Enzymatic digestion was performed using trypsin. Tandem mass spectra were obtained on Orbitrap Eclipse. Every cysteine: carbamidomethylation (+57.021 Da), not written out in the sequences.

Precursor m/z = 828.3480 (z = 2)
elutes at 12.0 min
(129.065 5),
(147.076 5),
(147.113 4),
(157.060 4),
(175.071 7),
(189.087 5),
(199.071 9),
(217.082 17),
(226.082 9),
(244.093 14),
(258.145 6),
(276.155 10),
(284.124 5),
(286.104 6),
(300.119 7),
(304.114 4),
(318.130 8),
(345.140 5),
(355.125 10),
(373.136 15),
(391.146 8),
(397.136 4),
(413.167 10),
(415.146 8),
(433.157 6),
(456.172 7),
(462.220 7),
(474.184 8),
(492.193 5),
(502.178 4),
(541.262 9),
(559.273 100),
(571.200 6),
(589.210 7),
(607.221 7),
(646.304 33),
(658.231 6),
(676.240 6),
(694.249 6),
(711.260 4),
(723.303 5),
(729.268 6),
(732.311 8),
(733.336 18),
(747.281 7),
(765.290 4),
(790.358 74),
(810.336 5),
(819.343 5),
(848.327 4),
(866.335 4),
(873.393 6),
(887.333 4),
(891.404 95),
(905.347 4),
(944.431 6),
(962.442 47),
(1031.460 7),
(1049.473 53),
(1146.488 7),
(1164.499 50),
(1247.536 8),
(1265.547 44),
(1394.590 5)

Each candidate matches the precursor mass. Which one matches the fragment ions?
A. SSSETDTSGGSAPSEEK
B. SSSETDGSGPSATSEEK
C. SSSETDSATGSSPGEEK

It's C: SSSETDSATGSSPGEEK. Tally of matched b and y ions: 10 for A, 11 for B and 20 for C.

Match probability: 99%
Matched peaks:
* 559.273 = y(5)+
* 891.404 = y(9)+
* 790.358 = y(8)+
* 1049.473 = y(11)+
* 1164.499 = y(12)+
* 962.442 = y(10)+
* 1265.547 = y(13)+
* 646.304 = y(6)+
* 733.336 = y(7)+
* 217.082 = internal SE
* 373.136 = b(4)-H2O+
* 244.093 = b(3)-H2O+
* 276.155 = y(2)+
* 413.167 = internal PGEE
* 199.071 = internal SE-H2O
* 541.262 = y(5)-H2O+
* 391.146 = b(4)+
* 474.184 = b(5)-H2O+
* 732.311 = y(15)-H2O++
* 318.130 = internal SET
* 1247.536 = y(13)-H2O+
* 589.210 = b(6)-H2O+
* 607.221 = b(6)+
* 1146.488 = y(12)-H2O+
* 300.119 = internal SET-H2O
* 747.281 = b(8)-H2O+
* 1031.460 = y(11)-H2O+
* 175.071 = b(2)+
* 462.220 = y(4)+
* 258.145 = y(2)-H2O+
* 676.240 = b(7)-H2O+
* 873.393 = y(9)-H2O+
* 286.104 = internal SSE-H2O
* 944.431 = y(10)-H2O+
* 433.157 = internal SETD
* 694.249 = b(7)+
* 492.193 = b(5)+
* 147.076 = a(2)+
* 189.087 = internal SE-CO
* 1394.590 = y(14)+
* 819.343 = precursor-H2O++
* 284.124 = internal PGE
* 304.114 = internal SSE
* 905.347 = b(10)-H2O+
* 765.290 = b(8)+
* 866.335 = b(9)+
* 848.327 = b(9)-H2O+
* 157.060 = b(2)-H2O+
* 147.113 = y(1)+